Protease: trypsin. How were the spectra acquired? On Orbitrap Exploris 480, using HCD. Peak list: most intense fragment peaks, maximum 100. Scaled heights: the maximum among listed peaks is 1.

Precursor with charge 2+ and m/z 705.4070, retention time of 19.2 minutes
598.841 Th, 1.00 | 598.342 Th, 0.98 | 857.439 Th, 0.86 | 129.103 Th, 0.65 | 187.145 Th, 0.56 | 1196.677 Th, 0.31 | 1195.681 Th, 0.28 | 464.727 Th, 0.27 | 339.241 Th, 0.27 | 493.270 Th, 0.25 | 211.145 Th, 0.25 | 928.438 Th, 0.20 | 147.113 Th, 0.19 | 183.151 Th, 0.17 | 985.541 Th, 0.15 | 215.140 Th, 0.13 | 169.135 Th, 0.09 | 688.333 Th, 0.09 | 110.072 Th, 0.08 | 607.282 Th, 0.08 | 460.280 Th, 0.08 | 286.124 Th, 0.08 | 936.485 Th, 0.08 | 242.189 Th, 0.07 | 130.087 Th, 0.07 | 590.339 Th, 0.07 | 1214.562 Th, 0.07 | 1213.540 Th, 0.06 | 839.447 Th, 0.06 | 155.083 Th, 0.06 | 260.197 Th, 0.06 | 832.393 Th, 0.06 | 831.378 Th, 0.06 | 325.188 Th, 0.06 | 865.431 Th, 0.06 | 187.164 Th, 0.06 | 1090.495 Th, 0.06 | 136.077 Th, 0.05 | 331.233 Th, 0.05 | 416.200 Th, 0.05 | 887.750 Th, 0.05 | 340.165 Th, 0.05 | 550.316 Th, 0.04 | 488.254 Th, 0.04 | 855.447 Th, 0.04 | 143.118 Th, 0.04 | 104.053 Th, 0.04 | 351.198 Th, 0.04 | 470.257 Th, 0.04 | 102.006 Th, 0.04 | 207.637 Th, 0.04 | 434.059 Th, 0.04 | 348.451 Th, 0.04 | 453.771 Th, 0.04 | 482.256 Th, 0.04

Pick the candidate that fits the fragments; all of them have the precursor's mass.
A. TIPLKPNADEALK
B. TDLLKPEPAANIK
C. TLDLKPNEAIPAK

TIPLKPNADEALK, labeled A. Matched fragment ions of the b and y series: 10 for A, 3 for B and 5 for C.

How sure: 99%
What each peak is: y1-H2O+ at 129.103; y1-NH3+ at 130.087; y1+ at 147.113; IP-CO internal at 183.151; a2+ at 187.145; IP internal at 211.145; b2+ at 215.140; y2-H2O+ at 242.189; y2+ at 260.197; y3+ at 331.233; PLK internal at 339.241; y4+ at 460.280; y9++ at 493.270; y11++ at 598.342; y11++ isotope at 598.841; y8+ at 857.439; y9+ at 985.541; y11+ at 1195.681; y11+ isotope at 1196.677